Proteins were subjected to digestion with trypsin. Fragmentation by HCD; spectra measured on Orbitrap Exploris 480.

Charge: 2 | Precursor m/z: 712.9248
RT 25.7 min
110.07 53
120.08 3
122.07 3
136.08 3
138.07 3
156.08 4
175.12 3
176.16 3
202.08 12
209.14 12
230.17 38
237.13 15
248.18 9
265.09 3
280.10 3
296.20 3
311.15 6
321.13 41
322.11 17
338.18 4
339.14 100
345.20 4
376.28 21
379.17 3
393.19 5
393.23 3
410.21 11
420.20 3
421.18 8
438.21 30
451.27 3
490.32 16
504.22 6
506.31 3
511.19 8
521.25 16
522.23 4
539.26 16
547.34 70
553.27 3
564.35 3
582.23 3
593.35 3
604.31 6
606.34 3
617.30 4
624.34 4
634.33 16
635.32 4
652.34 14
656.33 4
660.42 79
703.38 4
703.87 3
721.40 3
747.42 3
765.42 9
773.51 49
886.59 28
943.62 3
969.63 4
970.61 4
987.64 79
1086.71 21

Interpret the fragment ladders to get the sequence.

The precursor ion (m/z 712.9248, charge 2+) has a neutral mass of 1423.835 Da.

Reading from the C-terminal end, the y series starts at water plus a proton (19.018):
y1 376.28: +357.26 = K(+229.16)
y2 490.32: +114.04 = N
y3 547.34: +57.02 = G
y4 660.42: +113.08 = L/I
y5 773.51: +113.09 = L/I
y6 886.59: +113.08 = L/I
y7 987.64: +101.05 = T
y8 1086.71: +99.07 = V
Remainder from the last y ion to MH+: 338.13 = a gap, left open

The b series goes from the N-terminus, and its starting value is a proton (1.007):
b? 339.14: +338.13 = a gap, left open
b? 438.21: +99.07 = V
b? 539.26: +101.05 = T
b? 652.34: +113.08 = L/I
b? 765.42: +113.08 = L/I

The steps fix <gap 338.13>VTLLLGNK(tmt), where a mass stands for residues that they leave open. L is written for L/I.

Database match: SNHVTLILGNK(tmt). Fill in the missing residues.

SNH accounts for the 338.13 gap (calc. 338.134).
The whole peptide comes to 1423.835 Da, against 1423.835 measured.

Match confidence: 0.99
Peak assignments: [(110.07, "imm(H)"), (209.14, "internal HV-CO"), (230.17, "cleaved tag"), (237.13, "internal HV"), (311.15, "a3"), (321.13, "b3-H2O"), (322.11, "b3-NH3"), (338.18, "internal HVT"), (339.14, "b3"), (376.28, "y1"), (410.21, "a4"), (420.20, "b4-H2O"), (421.18, "b4-NH3"), (438.21, "b4"), (451.27, "internal HVTL"), (490.32, "y2"), (521.25, "b5-H2O"), (522.23, "b5-NH3"), (539.26, "b5"), (547.34, "y3"), (624.34, "a6"), (634.33, "b6-H2O"), (652.34, "b6"), (660.42, "y4"), (747.42, "b7-H2O"), (765.42, "b7"), (773.51, "y5"), (886.59, "y6"), (969.63, "y7-H2O"), (970.61, "y7-NH3"), (987.64, "y7"), (1086.71, "y8")]